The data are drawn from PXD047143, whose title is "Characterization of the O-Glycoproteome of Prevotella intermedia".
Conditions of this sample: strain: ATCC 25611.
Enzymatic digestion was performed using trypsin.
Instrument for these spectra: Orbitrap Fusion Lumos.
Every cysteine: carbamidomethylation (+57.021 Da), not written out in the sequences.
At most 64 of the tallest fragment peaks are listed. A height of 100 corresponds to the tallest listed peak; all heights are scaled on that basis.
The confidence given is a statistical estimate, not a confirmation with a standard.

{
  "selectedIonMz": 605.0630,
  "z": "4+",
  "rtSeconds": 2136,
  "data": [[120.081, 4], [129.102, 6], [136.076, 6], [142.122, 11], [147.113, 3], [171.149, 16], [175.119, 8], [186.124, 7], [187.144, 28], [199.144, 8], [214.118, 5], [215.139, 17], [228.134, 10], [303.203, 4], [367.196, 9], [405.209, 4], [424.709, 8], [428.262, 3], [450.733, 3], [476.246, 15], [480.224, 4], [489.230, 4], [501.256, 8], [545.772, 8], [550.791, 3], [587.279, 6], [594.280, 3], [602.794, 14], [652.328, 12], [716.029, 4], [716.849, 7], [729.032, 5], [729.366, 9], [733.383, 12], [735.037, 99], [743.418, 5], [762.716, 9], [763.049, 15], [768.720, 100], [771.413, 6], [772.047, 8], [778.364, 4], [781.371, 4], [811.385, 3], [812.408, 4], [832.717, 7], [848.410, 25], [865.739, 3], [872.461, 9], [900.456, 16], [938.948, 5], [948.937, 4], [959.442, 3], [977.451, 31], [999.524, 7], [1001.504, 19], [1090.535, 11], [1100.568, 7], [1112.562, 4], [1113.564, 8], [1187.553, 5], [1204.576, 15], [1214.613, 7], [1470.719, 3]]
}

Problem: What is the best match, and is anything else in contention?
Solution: {"ITGIRPAFEEVNLEDKEATER": "99%"}

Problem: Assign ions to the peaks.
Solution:
175.119: y1
405.209: y3
476.246: y4
733.383: y6
367.196: y6^2
848.410: y7
424.709: y7^2
977.451: y8
489.230: y8^2
1090.535: y9
545.772: y9^2
1204.576: y10
602.794: y10^2
652.328: y11^2
716.849: y12^2
781.371: y13^2
938.948: y16^2
716.029: y18^3
735.037: y19^3
768.720: y20^3
215.139: b2
587.279: y5-H2O
959.442: y8-H2O
480.224: y8-H2O^2
1187.553: y10-NH3
594.280: y10-NH3^2
187.144: a2
186.124: int. VN-CO
214.118: int. VN
228.134: int. NL
428.262: int. TGIR
120.081: imm F